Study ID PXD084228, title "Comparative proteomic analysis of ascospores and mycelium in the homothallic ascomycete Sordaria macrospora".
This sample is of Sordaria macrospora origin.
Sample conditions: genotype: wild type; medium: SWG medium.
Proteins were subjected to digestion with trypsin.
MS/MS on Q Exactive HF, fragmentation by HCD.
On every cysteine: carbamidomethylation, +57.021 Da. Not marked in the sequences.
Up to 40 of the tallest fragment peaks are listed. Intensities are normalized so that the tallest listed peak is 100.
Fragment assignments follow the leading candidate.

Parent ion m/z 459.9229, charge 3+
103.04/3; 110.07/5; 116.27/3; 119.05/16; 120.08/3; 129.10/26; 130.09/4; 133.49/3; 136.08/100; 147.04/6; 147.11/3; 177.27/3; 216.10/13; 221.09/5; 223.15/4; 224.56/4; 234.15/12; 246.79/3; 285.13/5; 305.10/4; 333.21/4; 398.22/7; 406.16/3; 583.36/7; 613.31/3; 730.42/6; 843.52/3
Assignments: 147.11: y1 | 234.15: y2 | 333.21: y3 | 583.36: y5 | 730.42: y6 | 843.52: y7 | 221.09: b2 | 129.10: y1-H2O | 130.09: y1-NH3 | 216.10: int. TN | 285.13: int. FH | 398.22: int. LFH | 110.07: imm. H | 120.08: imm. F | 136.08: imm. Y
Top hit: YGVTNLFHIVSK
Probability: 99%
Alternatives: n/a
Formula: C65H100N16O17
Precursor error: +1.2 ppm
Matched intensity: 79%
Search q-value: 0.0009
Protein: Dehydrogenase FUB6 (SMACR_05844, A0A8S8ZIN7)
Protein positions: 272-283
Species: Sordaria macrospora
Order not shown by the fragments: Y1-G2, V3-N5, H8-I9